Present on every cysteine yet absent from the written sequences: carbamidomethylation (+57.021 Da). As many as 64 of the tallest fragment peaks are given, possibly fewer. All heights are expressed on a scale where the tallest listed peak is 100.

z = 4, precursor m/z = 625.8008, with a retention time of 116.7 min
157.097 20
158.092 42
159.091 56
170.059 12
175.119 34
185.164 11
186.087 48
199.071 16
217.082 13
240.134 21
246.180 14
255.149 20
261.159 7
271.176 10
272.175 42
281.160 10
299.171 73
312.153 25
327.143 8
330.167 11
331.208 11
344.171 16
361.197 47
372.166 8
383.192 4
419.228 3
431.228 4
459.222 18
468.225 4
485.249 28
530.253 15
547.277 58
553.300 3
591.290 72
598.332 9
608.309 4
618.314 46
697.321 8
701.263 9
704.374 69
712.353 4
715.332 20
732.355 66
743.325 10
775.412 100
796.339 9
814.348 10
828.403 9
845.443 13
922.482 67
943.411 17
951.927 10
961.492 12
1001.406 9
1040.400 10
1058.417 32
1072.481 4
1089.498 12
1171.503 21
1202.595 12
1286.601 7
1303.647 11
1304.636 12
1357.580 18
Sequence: NAIWIGGSCTHTLEDINAWWR (confidence 0.99)
Mods: only the fixed ones; Formula: C112H162N32O32S; Theoretical neutral mass: 2499.1754 Da; Intensity explained: 47%; Observed mass: 2499.174 Da
Peak annotations:
158.09: a2
159.09: immonium W
175.12: y1
186.09: b2
271.18: a3
281.16: b3-H2O
299.17: b3
344.17: y2-NH3
361.20: y2
372.17: internal NAW
468.23: b4-NH3
485.25: b4
530.25: y3-NH3
547.28: y3
598.33: b5
618.31: y4
715.33: y5-NH3
732.36: y5
845.44: y6
943.41: y16-NH3²⁺
951.93: y16²⁺
1072.48: y8-NH3
1089.50: y8
1202.60: y9
1303.65: y10
Likely co-fragmented peptide: ESLFAIMEVGR, charge 2, m/z 626.32; its peaks: b2 217.08, b3 330.17, y3 331.21, y5 591.29, y6 704.37, y7 775.41, y8 922.48

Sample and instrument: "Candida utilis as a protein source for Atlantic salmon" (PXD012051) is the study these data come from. Sampled organism(s): Salmo salar. Sample details: material: blood plasma. Digested with trypsin. Mass spectrometer used: Q Exactive.